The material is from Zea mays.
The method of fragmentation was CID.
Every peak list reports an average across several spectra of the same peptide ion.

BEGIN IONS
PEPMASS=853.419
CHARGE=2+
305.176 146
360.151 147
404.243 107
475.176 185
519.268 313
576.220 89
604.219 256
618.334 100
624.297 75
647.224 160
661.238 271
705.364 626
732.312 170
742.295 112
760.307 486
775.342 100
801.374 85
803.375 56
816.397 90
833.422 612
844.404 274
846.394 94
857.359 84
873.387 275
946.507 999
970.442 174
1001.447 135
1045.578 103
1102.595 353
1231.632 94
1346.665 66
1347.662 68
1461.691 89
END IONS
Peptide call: MIDDEGVLQSVDVSAK
Estimated confidence: 0.99
Also possible: nothing close
Modifications: none
Chemical formula: C71H120N18O28S
Stretches of unproven order: M1-I2, S14-K16
Fragment matches: 305.18 [y3]; 404.24 [y4]; 519.27 [y5]; 618.33 [y6]; 705.36 [y7]; 833.42 [y8]; 946.51 [y9]; 1045.58 [y10]; 1102.60 [y11]; 1231.63 [y12]; 1346.67 [y13]; 1461.69 [y14]; 360.15 [b3]; 475.18 [b4]; 604.22 [b5]; 661.24 [b6]; 760.31 [b7]; 873.39 [b8]; 1001.45 [b9]; 816.40 [y8-NH3]; 742.30 [b7-H2O]; 576.22 [a5]; 732.31 [a7]; 844.40 [p-H2O(2+)]; 1347.66 [y13 iso1]